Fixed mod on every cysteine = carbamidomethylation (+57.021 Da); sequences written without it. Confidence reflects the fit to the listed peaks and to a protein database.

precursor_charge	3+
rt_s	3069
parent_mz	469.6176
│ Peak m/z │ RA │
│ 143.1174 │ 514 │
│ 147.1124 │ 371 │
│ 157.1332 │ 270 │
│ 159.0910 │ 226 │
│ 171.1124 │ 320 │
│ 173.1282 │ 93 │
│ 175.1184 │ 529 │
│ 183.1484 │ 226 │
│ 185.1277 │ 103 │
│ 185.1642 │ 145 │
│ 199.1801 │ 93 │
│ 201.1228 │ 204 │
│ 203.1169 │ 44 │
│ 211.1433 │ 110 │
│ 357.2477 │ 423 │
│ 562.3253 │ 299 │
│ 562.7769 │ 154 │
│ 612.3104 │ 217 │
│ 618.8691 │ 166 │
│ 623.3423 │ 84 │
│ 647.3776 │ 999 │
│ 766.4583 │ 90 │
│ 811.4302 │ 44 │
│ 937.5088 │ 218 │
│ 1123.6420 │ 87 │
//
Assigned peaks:
m/z 147.1124: y1
m/z 357.2477: y3
m/z 1123.6420: y10
m/z 562.3253: y10(2+)
m/z 618.8691: y11(2+)
m/z 647.3776: y12(2+)
m/z 171.1124: b2
m/z 143.1174: a2
m/z 183.1484: internal PL-28
m/z 211.1433: internal PL
Top candidate: IGLGN[+0.9840]IERPVPLK
How sure: 80%
Other possibilities: another sequence or form 20%

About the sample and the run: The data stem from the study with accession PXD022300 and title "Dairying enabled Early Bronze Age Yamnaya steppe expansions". The sample was digested using trypsin. These spectra were measured on Q Exactive HF.